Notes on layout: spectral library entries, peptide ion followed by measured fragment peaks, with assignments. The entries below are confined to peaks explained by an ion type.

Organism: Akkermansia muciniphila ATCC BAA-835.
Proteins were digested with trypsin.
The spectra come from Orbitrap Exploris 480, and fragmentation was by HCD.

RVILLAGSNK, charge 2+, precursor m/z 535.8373
101.07	8	internal-AG-CO
129.07	15	internal-AG
129.10	100	y(1)-H2O
130.09	19	y(1)-NH3
147.11	37	y(1)
244.13	14	y(2)-NH3
261.16	21	y(2)
348.19	9	y(3)
369.26	9	b(3)
405.21	23	y(4)
476.24	14	y(5)
482.34	23	b(4)
527.33	41	precursor-NH3^2
567.43	13	a(5)
589.33	7	y(6)
595.43	47	b(5)
638.47	13	a(6)
666.47	40	b(6)
723.49	39	b(7)
810.52	43	b(8)
896.57	14	a(9)
907.54	7	b(9)-NH3
924.56	42	b(9)
Confidence in the match: high, 99%

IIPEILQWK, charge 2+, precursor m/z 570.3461
129.10	4	y(1)-H2O
130.09	1	y(1)-NH3
147.11	4	y(1)
159.09	2	imm(W)
199.11	11	internal-PE-CO
199.18	46	a(2)
227.10	22	internal-PE
227.18	12	b(2)
242.15	2	internal-LQ
333.19	9	y(2)
340.19	12	internal-IPE
355.23	2	internal-ILQ
425.28	1	a(4)
428.23	1	internal-LQW
443.24	4	y(3)-H2O
444.22	4	y(3)-NH3
448.25	3	y(7)-H2O^2
453.27	5	b(4)
457.26	100	y(7)^2
461.25	8	y(3)
574.33	14	y(4)
581.33	10	internal-PEILQ
687.42	31	y(5)
767.41	6	internal-PEILQW
798.45	2	y(6)-H2O
816.46	23	y(6)
913.51	63	y(7)
Confidence in the match: high, 99%

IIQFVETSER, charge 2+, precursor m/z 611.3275
101.07	29	imm(Q)
175.12	15	y(1)
199.18	65	a(2)
227.18	23	b(2)
242.15	12	internal-IQ
355.23	22	b(3)
391.19	7	y(3)
489.24	48	y(8)-H2O^2
492.24	28	y(4)
603.27	6	y(5)-H2O
621.28	49	y(5)
720.35	56	y(6)
867.42	100	y(7)
978.45	24	y(8)-NH3
995.48	99	y(8)
1108.56	10	y(9)
Confidence in the match: high, 99%